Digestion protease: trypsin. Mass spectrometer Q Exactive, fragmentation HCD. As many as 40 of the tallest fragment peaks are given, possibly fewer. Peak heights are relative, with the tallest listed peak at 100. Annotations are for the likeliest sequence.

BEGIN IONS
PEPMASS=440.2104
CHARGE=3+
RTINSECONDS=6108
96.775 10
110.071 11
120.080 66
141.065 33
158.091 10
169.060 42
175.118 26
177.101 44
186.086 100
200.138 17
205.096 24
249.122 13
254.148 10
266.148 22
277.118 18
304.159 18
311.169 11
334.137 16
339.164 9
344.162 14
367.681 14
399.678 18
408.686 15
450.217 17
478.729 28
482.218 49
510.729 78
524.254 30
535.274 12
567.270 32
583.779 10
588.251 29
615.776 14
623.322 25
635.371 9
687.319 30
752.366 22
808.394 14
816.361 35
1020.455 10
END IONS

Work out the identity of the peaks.
- y1, 175.118
- y2, 304.159
- y4, 588.251
- y5, 687.319
- y5++, 344.162
- y6, 816.361
- y6++, 408.686
- y7++, 482.218
- y8, 1020.455
- y8++, 510.729
- y9++, 567.270
- b2, 186.086
- y4-CH4SO, 524.254
- y5-CH4SO, 623.322
- y6-CH4SO, 752.366
- y6-H2O++, 399.678
- y7-CH4SO++, 450.217
- y8-CH4SO++, 478.729
- y9-CH4SO++, 535.274
- y10-NH3++, 615.776
- b2-NH3, 169.060
- b4-NH3, 339.164
- a2, 158.091
- int(GF-CO), 177.101
- int(GF), 205.096
- int(FE-CO), 249.122
- int(FE), 277.118
- int(GFE), 334.137
- Imm-H, 110.071
- Imm-F, 120.080

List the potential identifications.
ANLGFEVM(ox)HER (prob. 99%)

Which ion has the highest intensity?
m/z 186.086 is labelled b2, which refers to the first 2 residues (AN), charge 1+.

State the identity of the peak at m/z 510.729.
m/z 510.729 is assigned as y8++, that is, the last 8 residues (GFEVMHER), charge 2+.

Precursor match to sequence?
The calculated m/z equals 440.2118; accordingly, the error equals -3.2 ppm.